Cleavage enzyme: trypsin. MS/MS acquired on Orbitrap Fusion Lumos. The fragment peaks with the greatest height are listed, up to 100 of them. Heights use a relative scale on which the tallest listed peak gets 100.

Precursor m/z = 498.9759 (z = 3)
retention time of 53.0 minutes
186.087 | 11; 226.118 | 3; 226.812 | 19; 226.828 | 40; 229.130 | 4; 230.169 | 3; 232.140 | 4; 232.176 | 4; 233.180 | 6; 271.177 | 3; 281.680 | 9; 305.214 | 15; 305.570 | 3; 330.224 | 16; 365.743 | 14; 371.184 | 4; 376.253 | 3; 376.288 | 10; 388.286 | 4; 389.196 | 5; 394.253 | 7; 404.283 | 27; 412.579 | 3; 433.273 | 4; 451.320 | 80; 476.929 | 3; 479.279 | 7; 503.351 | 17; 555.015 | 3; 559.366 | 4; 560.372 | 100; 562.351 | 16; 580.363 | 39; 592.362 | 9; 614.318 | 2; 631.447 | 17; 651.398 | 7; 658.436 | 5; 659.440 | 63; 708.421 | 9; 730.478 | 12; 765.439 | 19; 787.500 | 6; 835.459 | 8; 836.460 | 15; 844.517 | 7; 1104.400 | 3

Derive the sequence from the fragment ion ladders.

Taking the precursor at m/z 498.9759 with its charge of 3+, we get a neutral mass of 1493.906 Da.

y ladder, read from the C-terminal end, beginning with water plus a proton (19.018):
y1 451.320: +432.302 = K(+304.21)
y2 580.363: +129.043 = E
y3 651.398: +71.035 = A
y4 708.421: +57.023 = G
y5 765.439: +57.018 = G
Mass difference, last y ion to MH+: 729.47 = unidentified residues

b-ion series, N-terminus onward, starting at 1.007 (a proton):
b1 404.283: +403.276 = V with the terminal +304.21
b2 503.351: +99.068 = V
b3 560.372: +57.021 = G
b4 659.440: +99.068 = V
b5 730.478: +71.038 = A
b6 787.500: +57.022 = G
b7 844.517: +57.017 = G
What is left from the last b ion to MH+ less water: 632.39 = unidentified residues

The spectrum matches (+304.21)-VVGVAGGAEK(+304.21), whose calculated mass is 1493.906 Da.

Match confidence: confident
Explained peaks: b3 = 560.37 | y1 = 451.32 | b4 = 659.44 | y2 = 580.36 | b1 = 404.28 | y5 = 765.44 | a4 = 631.45 | b2 = 503.35 | y2-H2O = 562.35 | cleaved tag = 305.21 | b5 = 730.48 | int. AGG = 186.09 | a1 = 376.29 | y4 = 708.42 | y2-H2O²⁺ = 281.68 | y3 = 651.40 | b7 = 844.52 | b6 = 787.50